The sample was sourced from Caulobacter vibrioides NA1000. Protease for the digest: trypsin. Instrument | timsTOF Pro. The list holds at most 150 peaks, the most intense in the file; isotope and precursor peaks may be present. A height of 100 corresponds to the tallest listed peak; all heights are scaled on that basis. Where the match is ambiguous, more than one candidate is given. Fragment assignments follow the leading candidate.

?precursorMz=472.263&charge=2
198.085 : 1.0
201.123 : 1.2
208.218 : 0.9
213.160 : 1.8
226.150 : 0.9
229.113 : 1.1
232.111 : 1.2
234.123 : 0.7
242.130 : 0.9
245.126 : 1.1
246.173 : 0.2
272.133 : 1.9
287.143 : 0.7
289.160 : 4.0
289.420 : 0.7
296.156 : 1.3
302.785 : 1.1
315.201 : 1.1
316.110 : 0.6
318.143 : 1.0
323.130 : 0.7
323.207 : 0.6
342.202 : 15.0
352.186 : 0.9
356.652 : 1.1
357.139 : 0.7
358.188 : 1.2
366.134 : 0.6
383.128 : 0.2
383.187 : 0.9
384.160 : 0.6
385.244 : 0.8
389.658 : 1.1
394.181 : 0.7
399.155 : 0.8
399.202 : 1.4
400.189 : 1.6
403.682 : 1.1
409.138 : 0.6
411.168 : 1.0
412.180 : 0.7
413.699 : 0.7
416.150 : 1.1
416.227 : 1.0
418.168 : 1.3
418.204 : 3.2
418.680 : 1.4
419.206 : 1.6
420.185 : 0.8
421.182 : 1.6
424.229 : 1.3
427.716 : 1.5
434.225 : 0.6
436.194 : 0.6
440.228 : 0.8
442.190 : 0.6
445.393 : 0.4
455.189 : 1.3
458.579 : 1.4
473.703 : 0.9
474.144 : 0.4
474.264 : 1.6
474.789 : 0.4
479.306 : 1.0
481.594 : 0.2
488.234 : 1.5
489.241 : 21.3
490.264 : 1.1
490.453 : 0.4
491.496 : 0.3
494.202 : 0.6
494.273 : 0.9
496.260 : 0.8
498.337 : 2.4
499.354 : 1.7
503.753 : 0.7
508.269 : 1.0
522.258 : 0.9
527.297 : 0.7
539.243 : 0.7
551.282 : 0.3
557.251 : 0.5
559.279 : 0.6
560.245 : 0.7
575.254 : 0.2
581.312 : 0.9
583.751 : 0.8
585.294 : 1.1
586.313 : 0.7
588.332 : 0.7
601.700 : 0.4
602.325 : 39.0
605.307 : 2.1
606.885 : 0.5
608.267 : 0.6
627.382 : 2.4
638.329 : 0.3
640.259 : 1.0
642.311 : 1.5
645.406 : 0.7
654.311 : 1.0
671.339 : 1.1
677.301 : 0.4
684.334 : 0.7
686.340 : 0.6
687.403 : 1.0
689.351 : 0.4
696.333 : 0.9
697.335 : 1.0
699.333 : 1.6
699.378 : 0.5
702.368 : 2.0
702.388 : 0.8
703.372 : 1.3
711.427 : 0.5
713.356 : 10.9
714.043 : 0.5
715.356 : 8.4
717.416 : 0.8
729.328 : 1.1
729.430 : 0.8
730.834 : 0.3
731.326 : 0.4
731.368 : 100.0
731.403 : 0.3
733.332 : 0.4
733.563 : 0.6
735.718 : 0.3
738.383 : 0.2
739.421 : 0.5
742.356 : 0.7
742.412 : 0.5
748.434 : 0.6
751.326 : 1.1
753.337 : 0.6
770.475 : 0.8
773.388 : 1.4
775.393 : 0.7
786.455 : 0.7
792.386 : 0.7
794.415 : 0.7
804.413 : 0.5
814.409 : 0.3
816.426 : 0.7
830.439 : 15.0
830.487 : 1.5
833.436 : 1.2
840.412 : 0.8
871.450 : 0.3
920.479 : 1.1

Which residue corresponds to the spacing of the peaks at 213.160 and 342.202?
With a residue mass of 129.043, glutamate (E) matches the gap of 129.042.

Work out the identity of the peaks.
| m/z | ion |
|---|---|
| 289.160 | y2 +NR |
| 418.204 | y3 +E |
| 489.241 | y4 +A |
| 245.126 | y4++ |
| 602.325 | y5 +I |
| 731.368 | y6 +E |
| 830.439 | y7 +V |
| 213.160 | b2 +LV |
| 342.202 | b3 +E |
| 272.133 | y2-NH3 |
| 400.189 | y3-H2O |
| 585.294 | y5-NH3 |
| 713.356 | y6-H2O |
| 419.206 | y3 iso1 |

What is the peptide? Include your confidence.
LVEIAENR - 99%

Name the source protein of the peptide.
Lipid A biosynthesis lauroyl acyltransferase (CCNA_02333, A0A0H3C8T4), residues 112 to 119.